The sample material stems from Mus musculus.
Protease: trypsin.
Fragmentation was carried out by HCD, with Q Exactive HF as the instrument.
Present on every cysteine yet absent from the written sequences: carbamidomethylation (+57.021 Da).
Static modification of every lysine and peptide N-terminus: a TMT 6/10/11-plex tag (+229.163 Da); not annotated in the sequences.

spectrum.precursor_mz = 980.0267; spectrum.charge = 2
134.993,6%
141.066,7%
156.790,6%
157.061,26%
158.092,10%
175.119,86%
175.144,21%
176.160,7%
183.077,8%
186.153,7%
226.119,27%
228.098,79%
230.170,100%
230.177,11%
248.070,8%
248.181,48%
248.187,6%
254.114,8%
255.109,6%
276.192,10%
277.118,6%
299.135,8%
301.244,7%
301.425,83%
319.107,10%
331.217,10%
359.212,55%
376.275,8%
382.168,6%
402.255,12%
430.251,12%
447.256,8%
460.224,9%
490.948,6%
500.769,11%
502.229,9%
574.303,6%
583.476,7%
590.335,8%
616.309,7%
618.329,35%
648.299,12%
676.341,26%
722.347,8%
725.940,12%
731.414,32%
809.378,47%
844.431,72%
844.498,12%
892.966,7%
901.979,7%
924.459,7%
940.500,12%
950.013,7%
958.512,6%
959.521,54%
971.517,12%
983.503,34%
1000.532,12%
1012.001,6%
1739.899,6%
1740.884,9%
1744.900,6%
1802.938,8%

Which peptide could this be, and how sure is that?
#1 EASTLIDRPAPQFER | near certain, 99%

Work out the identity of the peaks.
y1 175.119; y5 676.341; y7 844.431; y8 1000.532; y8²⁺ 500.769; b1 359.212; b2 430.251; b4 618.329; b5 731.414; b6 844.498; b7 959.521; b14²⁺ 892.966; y1-NH3 158.092; y8-NH3 983.503; a1 331.217; a2 402.255; a4 590.335; precursor-NH3²⁺ 971.517; int PQ 226.119; int FE 277.118; int PQFE 502.229; intact tag 230.170